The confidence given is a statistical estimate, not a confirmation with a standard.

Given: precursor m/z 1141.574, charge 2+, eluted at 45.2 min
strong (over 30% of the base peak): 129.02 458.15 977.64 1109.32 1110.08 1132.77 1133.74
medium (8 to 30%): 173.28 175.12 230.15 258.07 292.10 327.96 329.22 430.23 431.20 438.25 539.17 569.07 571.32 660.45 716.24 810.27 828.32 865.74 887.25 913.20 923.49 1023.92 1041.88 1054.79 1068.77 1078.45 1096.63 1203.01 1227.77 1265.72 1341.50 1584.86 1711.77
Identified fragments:
438.25 y3
539.17 y4
1341.50 y11
1711.77 y14
913.20 y15^2
977.64 y16^2
329.22 b3
458.15 b4
571.32 b5
828.32 b7
129.02 y1-H2O
292.10 y2-H2O
810.27 b7-H2O
923.49 b8-H2O
430.23 a4
1132.77 parent-H2O^2
Top hit: SLQEIQELDKDDESLTKYK
Match probability: 99%
Modified residues: none; Matched intensity: 39%; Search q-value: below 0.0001; Observed mass: 2281.133 Da; Order taken from the database: S1-Q3, Q6-E7, D9-L15, K17-K19

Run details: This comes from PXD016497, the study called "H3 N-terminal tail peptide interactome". Species: Xenopus laevis. The study asks why the histone variant H3.3, and in particular its serine 31, is required for Xenopus gastrulation. Biotinylated H3.3 N-terminal tail peptides (wild type, S31A, phospho-mimic S31D) were used as baits in pull-downs from interphase or mitotic Xenopus egg extracts to identify proteins attracted or repelled by the S31 change. Sample conditions: material: egg extract; extract: biotinylated H3.3 N-terminal tail peptide pull-down, streptavidin beads. Cleavage enzyme: trypsin. Fragment spectra were generated by HCD and measured on Orbitrap Fusion. Fragment masses are of low resolution, good to about 0.5 m/z.